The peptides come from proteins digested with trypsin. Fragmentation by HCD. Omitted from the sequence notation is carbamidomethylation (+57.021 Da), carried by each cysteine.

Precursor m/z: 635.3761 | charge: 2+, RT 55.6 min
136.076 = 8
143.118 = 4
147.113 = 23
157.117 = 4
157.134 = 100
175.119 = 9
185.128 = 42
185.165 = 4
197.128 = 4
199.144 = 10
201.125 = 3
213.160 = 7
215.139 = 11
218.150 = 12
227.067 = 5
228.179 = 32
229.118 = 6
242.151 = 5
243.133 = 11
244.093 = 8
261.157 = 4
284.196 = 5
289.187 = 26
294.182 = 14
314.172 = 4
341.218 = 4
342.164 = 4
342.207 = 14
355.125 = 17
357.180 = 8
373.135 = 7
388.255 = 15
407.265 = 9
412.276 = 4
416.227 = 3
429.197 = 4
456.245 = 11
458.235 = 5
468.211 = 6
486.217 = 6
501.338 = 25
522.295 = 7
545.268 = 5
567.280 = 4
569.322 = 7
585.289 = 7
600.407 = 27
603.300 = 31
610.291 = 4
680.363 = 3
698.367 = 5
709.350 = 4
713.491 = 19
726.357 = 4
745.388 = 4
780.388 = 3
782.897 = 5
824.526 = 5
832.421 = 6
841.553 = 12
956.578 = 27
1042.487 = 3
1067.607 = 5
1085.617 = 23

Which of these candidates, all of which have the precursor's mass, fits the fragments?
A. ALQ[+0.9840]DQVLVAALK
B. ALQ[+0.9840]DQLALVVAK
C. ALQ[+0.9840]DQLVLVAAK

(C)
Count of matched b and y ions: 9 for A, 10 for B and 13 for C.

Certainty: confident, 99%
Fragment assignments:
y1: 147.113
a2: 157.134
b2: 185.128
internal LV-CO: 185.165
y2-NH3: 201.125
internal LV: 213.160
internal LQ[+0.9840]-CO: 215.139
y2: 218.150
internal QL: 242.151
internal LQ[+0.9840]: 243.133
internal DQ: 244.093
internal LVA: 284.196
y3: 289.187
b3: 314.172
internal QLV: 341.218
internal DQL: 357.180
internal Q[+0.9840]DQ: 373.135
y4: 388.255
b4: 429.197
internal DQLV: 456.245
internal LQ[+0.9840]DQ: 486.217
y5: 501.338
y6: 600.407
y7: 713.491
y8-NH3: 824.526
y8: 841.553
y9: 956.578
y10-H2O: 1067.607
y10: 1085.617